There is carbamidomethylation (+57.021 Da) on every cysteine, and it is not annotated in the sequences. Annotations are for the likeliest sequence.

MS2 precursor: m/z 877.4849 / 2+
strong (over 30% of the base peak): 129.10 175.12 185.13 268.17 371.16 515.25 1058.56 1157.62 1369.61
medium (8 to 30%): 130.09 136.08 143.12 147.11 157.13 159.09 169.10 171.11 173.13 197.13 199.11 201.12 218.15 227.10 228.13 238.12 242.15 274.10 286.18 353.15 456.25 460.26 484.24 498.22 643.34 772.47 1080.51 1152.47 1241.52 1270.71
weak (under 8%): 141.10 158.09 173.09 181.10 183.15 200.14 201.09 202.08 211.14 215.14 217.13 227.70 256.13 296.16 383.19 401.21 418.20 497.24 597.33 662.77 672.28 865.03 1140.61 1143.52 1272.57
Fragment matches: 158.09 = y1-NH3+ | 171.11 = a2+ | 175.12 = y1+ | 181.10 = b2-H2O+ | 199.11 = b2+ | 228.13 = a3+ | 238.12 = b3-H2O+ | 256.13 = b3+ | 274.10 = internal TGD | 353.15 = b4-H2O+ | 371.16 = b4+ | 456.25 = a5+ | 484.24 = b5+ | 597.33 = b6+ | 772.47 = y7+ | 1058.56 = y11+ | 1140.61 = y12-NH3+ | 1157.62 = y12+ | 1270.71 = y13+
First choice: PTGDILVGGGDGSLQVLR (0.90)
Mods: none
Elemental formula: C75H128N22O26
Calculated mass: 1752.9370 Da
Mass error: +10.4 ppm
Bonds covered: 8 of 17
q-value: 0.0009
Organism: Chlamydomonas reinhardtii
Observed mass: 1752.955 Da
Specificity: one end was not made by the enzyme
Residues whose order the peaks leave open: P1-T2, G8-D11, G12-L17

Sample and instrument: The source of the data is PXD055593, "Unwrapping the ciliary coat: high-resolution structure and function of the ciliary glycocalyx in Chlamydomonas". Origin (species): Chlamydomonas reinhardtii. The protease here was trypsin. Instrument used: Q Exactive HF. Fragmentation used: HCD.